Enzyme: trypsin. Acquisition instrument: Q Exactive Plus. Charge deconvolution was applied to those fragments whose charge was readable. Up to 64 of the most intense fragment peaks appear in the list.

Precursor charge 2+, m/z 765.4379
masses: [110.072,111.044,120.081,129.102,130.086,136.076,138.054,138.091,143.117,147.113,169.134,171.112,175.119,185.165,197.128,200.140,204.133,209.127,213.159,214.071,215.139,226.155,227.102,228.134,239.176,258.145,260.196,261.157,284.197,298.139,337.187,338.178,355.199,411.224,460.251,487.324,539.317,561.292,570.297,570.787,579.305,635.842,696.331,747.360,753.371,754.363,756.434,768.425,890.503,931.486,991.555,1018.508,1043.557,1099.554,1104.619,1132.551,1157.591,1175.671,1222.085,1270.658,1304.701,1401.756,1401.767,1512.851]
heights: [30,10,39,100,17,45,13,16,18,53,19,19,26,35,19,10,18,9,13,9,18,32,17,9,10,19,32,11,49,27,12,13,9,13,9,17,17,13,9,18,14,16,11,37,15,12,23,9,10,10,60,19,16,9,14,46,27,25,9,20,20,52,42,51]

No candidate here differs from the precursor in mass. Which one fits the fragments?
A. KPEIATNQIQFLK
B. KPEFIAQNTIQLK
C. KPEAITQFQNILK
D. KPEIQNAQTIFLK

C, sequence KPEAITQFQNILK.

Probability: 0.99
Peak assignments: y1 = 147.11, y2 = 260.20, y4 = 487.32, y7 = 890.50, y8 = 991.56, y10 = 1175.67, y11 = 1304.70, y12 = 1401.77, b2 = 226.16, b3 = 355.20, b5 = 539.32, b7 = 768.43, b9 = 1043.56, b10 = 1157.59, b10^2 = 579.31, b11 = 1270.66, b11^2 = 635.84, y1-H2O = 129.10, y1-NH3 = 130.09, b2-NH3 = 209.13, b3-H2O = 337.19, b10-H2O^2 = 570.30, b10-NH3^2 = 570.79, precursor-H2O^2 = 756.43, int PEA = 298.14, int PEAI = 411.22, F immonium = 120.08